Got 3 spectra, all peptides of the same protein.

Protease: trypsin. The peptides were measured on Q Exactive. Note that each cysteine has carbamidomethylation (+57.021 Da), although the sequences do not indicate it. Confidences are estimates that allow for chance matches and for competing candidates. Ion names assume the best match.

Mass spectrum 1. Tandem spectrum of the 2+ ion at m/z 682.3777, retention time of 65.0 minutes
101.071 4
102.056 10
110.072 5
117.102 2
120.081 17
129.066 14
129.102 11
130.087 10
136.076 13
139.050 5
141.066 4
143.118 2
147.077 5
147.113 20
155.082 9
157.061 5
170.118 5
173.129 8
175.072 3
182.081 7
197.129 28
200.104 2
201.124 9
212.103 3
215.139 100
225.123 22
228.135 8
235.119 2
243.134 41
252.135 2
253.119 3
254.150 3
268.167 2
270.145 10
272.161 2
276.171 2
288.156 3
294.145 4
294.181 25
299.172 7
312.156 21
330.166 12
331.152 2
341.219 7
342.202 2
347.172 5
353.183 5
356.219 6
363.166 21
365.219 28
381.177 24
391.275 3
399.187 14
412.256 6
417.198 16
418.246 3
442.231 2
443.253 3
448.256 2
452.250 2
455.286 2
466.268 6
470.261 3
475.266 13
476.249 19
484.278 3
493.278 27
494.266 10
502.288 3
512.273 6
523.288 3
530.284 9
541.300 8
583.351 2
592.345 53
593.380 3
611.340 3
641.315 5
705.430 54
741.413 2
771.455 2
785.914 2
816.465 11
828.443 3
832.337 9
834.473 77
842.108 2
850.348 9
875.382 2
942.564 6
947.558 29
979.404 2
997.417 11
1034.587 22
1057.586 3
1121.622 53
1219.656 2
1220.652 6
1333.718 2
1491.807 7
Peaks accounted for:
- a2, 215.14
- y7, 834.47
- y6, 705.43
- y10, 1121.62
- y5, 592.35
- b2, 243.13
- y8, 947.56
- y3, 365.22
- y4, 493.28
- y2, 294.18
- b2-H2O, 225.12
- y9, 1034.59
- b3-H2O, 312.16
- y1, 147.11
- y4-NH3, 476.25
- F immonium, 120.08
- b4, 417.20
- b4-H2O, 399.19
- y4-H2O, 475.27
- b3, 330.17
- y1-H2O, 129.10
- y7-H2O, 816.47
- y1-NH3, 130.09
- a1, 102.06
- int LSS-H2O, 270.15
- int LS, 201.12
- b5, 530.28
- int LS-CO, 173.13
- int VQ, 228.14
- int VQA, 299.17
- int IVQ, 341.22
- b5-H2O, 512.27
- int LEI, 356.22
- int IVQA, 412.26
- int SS-CO, 147.08
- b6-H2O, 641.32
- int SS-H2O, 157.06
- int QAF, 347.17
- Q immonium, 101.07
- int SLEI, 443.25
- a5, 502.29
- int LSS, 288.16
- int SS, 175.07
- int EIVQ, 470.26
- int QA, 200.10
- int EIV, 342.20
- y2-H2O, 276.17
- int LEIV, 455.29
Leading candidate: ELSSLEIVQAFK
P(correct): 0.99

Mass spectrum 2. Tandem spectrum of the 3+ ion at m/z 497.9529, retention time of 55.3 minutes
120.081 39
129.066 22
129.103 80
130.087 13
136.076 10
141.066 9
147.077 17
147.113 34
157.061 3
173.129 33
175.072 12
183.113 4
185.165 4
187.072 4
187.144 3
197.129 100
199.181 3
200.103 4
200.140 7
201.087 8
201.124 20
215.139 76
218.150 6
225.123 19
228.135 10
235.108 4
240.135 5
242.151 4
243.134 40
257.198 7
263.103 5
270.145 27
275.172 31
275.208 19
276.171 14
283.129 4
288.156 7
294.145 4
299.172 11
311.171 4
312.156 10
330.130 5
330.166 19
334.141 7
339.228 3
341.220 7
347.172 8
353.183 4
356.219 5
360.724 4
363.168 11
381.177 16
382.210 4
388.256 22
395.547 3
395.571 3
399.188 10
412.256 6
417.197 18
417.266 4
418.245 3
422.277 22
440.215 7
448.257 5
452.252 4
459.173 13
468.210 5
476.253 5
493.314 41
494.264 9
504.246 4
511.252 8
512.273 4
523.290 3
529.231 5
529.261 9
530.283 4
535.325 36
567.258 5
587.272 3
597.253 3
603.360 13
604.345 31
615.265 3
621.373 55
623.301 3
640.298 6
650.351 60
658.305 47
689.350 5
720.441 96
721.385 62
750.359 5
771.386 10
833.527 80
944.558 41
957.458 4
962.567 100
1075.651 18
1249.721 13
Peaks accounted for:
- y8, 962.57
- y6, 720.44
- y7, 833.53
- y1-H2O, 129.10
- a2, 215.14
- y5, 621.37
- y8-H2O, 944.56
- y4, 493.31
- b2, 243.13
- F immonium, 120.08
- y1, 147.11
- int LS-CO, 173.13
- y5-NH3, 604.35
- int LSS-H2O, 270.15
- y3, 422.28
- int LS, 201.12
- b2-H2O, 225.12
- y2, 275.21
- b3, 330.17
- b4, 417.20
- y9, 1075.65
- int SS-CO, 147.08
- int FK, 276.17
- y1-NH3, 130.09
- y11, 1249.72
- int SS, 175.07
- int VQA, 299.17
- int VQ, 228.14
- b4-H2O, 399.19
- b3-H2O, 312.16
- int QAF, 347.17
- int IVQ, 341.22
- int LSS, 288.16
- y2-H2O, 257.20
- int IVQA, 412.26
- int LEI, 356.22
- y6 2+, 360.72
- y7 2+, 417.27
- b5-H2O, 512.27
- b5, 530.28
- int QA, 200.10
- int LS-H2O, 183.11
- int SS-H2O, 157.06
Leading candidate: ELSSLEIVQAFKK
P(correct): 0.99
Probable second peptide in the scan: AKAEEEIADFLGAK, charge 3, m/z 497.93; its peaks: b2 200.14, y2 218.15, y3 275.17, y4 388.26, b5 529.26, y5 535.33, y6 650.35, b6 658.31, y7 721.39, b7 771.39, b9 957.46

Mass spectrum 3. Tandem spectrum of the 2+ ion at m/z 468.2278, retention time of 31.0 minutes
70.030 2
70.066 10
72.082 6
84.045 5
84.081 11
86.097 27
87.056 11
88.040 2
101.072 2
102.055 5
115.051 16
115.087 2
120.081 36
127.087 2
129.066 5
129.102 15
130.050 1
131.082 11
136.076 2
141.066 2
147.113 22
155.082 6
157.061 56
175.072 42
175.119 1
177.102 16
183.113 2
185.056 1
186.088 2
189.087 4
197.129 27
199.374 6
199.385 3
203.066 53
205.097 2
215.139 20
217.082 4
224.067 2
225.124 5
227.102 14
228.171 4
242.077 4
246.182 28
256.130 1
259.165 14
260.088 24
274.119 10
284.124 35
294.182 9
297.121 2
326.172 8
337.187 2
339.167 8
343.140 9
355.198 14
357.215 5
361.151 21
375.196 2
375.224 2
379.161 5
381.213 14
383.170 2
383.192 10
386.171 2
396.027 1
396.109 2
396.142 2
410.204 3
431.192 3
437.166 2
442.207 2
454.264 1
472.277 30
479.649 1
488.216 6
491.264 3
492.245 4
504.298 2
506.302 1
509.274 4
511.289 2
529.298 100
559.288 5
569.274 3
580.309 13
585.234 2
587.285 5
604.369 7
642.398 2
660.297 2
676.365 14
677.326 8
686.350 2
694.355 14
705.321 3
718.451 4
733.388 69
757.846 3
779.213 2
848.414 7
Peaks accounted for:
- y5, 529.30
- y7, 733.39
- b2, 203.07
- a2, 175.07
- F immonium, 120.08
- int GPE, 284.12
- y4, 472.28
- y2, 246.18
- b3, 260.09
- y1, 147.11
- int GF-CO, 177.10
- y1-H2O, 129.10
- int PE, 227.10
- y6, 676.37
- K-NH3 immonium, 84.08
- P immonium, 70.07
- int GPEV, 383.19
- int PEV, 326.17
- y8, 848.41
- int GP, 155.08
- V immonium, 72.08
- E-H2O immonium, 84.05
- E immonium, 102.06
- y3-H2O, 357.22
- y2-H2O, 228.17
- b3-H2O, 242.08
- int FGPE, 431.19
- y5-H2O, 511.29
- int GF, 205.10
- y3, 375.22
- D immonium, 88.04
- int GP-CO, 127.09
- y4-H2O, 454.26
- b2-H2O, 185.06
Leading candidate: SDGFGPEVK
P(correct): 0.99
Probable second peptide in the scan: EINAQSFK, charge 2, m/z 468.74; its peaks: y2 294.18, y3 381.21, y4 509.27, y5 580.31, y6 694.36

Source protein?
Glutamyl-tRNA(Gln) amidotransferase subunit A (gatA, A0A0B7GXQ5, Treponema phagedenis).

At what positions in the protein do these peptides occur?
ELSSLEIVQAFK (19-30), ELSSLEIVQAFKK (19-31), SDGFGPEVK (355-363).

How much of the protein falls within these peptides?
5% coverage, from 22 of 485 residues.